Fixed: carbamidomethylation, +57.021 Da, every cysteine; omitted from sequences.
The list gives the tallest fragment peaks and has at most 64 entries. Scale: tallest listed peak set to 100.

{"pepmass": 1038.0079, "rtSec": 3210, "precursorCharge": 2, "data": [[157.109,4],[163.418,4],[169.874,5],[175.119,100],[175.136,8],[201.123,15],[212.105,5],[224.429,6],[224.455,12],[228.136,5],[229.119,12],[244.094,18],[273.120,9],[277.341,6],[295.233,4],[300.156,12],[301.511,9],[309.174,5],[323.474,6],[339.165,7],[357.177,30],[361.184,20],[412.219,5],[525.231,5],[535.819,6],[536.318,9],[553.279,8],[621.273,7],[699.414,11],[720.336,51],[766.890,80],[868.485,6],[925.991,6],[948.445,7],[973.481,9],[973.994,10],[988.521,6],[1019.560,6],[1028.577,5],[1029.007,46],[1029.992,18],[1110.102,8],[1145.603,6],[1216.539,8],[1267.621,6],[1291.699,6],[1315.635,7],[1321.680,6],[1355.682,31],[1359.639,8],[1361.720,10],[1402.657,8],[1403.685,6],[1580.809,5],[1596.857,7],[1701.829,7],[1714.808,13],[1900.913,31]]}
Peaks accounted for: y1 175.119, y3 361.184, y5 621.273, y6 720.336, y8 948.445, y13++ 766.890, y17++ 973.481, b2 244.094, b3 357.177, b12 1355.682, b17 1900.913, y1-H2O 157.109, y2-NH3 273.120, y11-NH3 1315.635, y12-NH3 1402.657, y15-NH3 1701.829, b3-H2O 339.165, b5-H2O 525.231, p-H2O++ 1029.007, int. LS 201.123, int. NI 228.136, int. DL 229.119, int. IAD 300.156
Candidates, best first:
1. ENIADLSVERLDVMEADR, 0.99
Modifications: none; Formula: C85H143N25O33S; Calculated monoisotopic mass: 2074.0001 Da; Precursor mass error: +0.6 ppm; Bond coverage: 9 of 17; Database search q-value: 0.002

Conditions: The material is from Streptomyces peucetius subsp. caesius. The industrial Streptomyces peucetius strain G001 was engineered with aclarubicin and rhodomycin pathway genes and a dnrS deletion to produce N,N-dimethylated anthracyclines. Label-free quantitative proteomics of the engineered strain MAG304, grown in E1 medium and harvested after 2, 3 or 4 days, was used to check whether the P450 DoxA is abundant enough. Protease for the digest: trypsin. The spectra come from Q Exactive HF, and fragmentation was by HCD.